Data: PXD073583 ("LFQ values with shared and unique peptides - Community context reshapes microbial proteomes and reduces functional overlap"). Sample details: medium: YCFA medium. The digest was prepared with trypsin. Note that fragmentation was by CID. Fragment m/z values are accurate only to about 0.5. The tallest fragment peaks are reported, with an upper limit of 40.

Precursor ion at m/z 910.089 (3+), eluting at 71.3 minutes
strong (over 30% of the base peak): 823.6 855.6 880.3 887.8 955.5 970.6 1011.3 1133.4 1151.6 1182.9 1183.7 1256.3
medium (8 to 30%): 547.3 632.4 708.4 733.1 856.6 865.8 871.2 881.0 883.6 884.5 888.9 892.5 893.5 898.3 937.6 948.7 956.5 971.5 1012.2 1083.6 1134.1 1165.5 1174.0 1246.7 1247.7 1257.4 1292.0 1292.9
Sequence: HMQVGPAYAPITSEYLDFDEVM[Oxidation]AK
How sure: very strong, 99%
Modifications: oxidation on M22; Formula: C122H182N28O39S2; Bonds covered: 10 of 23; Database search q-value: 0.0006; Taxon: Butyrivibrio fibrisolvens; Measured neutral mass: 2727.245 Da
Explained peaks:
m/z 708.4: y6
m/z 855.6: y7
m/z 970.6: y8
m/z 1083.6: y9
m/z 1246.7: y10
m/z 887.8: y15++
m/z 955.5: b9
m/z 823.6: b15++
m/z 880.3: b16++
m/z 1011.3: b18++
m/z 1133.4: b20++
m/z 1182.9: b21++
m/z 1256.3: b22++
m/z 1292.0: b23++
m/z 632.4: b6-H2O
m/z 733.1: b14-H2O++
m/z 871.2: b16-H2O++
m/z 937.6: b17++ or b9-H2O
m/z 856.6: y7 isotope
m/z 956.5: b9 isotope
m/z 971.5: y8 isotope
m/z 1247.7: y10 isotope